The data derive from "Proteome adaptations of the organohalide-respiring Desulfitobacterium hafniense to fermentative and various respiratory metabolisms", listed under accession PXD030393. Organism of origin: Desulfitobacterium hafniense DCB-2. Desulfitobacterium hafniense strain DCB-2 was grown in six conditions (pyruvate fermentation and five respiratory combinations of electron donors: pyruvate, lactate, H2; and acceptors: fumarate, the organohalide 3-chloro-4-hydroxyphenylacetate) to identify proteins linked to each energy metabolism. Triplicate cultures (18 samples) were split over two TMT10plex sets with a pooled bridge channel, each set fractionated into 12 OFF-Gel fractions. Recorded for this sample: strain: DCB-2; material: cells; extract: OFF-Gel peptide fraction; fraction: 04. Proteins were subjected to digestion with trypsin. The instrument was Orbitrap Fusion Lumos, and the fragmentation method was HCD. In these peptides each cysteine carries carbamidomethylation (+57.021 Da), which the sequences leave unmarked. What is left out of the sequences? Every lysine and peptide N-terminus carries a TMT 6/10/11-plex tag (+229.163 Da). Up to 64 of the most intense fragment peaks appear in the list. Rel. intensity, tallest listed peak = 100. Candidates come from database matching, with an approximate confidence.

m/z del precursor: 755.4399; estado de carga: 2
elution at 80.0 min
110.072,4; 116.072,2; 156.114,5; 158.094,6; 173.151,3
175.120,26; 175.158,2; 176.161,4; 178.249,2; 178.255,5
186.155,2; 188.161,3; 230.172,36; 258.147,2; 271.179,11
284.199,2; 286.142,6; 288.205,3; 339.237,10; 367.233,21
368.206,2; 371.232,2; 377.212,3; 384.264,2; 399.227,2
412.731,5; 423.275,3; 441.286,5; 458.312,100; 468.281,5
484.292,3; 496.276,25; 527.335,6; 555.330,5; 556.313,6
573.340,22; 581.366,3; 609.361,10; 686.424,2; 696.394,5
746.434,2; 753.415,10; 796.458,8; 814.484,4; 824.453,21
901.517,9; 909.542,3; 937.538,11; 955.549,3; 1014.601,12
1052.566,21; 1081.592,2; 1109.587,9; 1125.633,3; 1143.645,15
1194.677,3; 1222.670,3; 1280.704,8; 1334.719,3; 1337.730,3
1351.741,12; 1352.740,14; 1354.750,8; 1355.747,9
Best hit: HELSGALN(deam)GLLR
Probability: 99%
PTMs: deamidation on N8 | Elemental formula: C63[13C]4H113N18[15N]O20 | Precursor mass error: +9.2 ppm | Explained intensity: 80% | Bonds covered: 11 of 11 | Source protein: Threonine--tRNA ligase (thrS, B8FZH0) | Protein's organism: Desulfitobacterium hafniense
Matched peaks: 175.120 is y1; 288.205 is y2; 458.312 is y4; 573.340 is y5; 686.424 is y6; 814.484 is y8; 901.517 is y9; 1014.601 is y10; 1143.645 is y11; 367.233 is b1; 496.276 is b2; 609.361 is b3; 696.394 is b4; 753.415 is b5; 824.453 is b6; 412.731 is b6^2; 937.538 is b7; 1052.566 is b8; 1109.587 is b9; 1222.670 is b10; 158.094 is y1-17; 271.179 is y2-17; 384.264 is y3-17; 441.286 is y4-17; 556.313 is y5-17; 1125.633 is y11-18; 339.237 is a1; 468.281 is a2; 581.366 is a3; 796.458 is a6; 909.542 is a7; 1081.592 is a9; 1194.677 is a10; 746.434 is precursor-18^2; 258.147 is LSG internal; 284.199 is GLL internal; 286.142 is LN(deam)G internal; 399.227 is LN(deam)GL internal; 110.072 is immonium H; 230.172 is tag ion